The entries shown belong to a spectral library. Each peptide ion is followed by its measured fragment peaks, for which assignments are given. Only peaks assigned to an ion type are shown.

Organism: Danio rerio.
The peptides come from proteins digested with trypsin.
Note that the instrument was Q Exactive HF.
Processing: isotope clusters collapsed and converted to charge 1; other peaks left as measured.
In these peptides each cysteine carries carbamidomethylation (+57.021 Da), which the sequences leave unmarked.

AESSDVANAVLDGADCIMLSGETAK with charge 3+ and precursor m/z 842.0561
173.092 / 8% "a2", 201.088 / 18% "b2", 201.124 / 7% "y2-NH3", 218.150 / 9% "y2", 244.093 / 12% "internal-DGA", 257.124 / 7% "internal-ANA", 284.197 / 11% "internal-AVL", 286.140 / 6% "internal-DVA",
319.198 / 15% "y3", 359.120 / 8% "internal-DGAD", 505.263 / 27% "y5", 574.274 / 14% "y6-H2O", 592.293 / 53% "y6", 705.378 / 42% "y7", 774.331 / 9% "b8", 836.418 / 100% "y8",
845.361 / 22% "b9", 927.410 / 8% "b10-NH3", 944.435 / 17% "b10", 949.498 / 28% "y9", 1109.528 / 21% "y10", 1224.564 / 20% "y11", 1467.640 / 21% "y14", 1580.733 / 8% "y15"
How sure: firm, 99%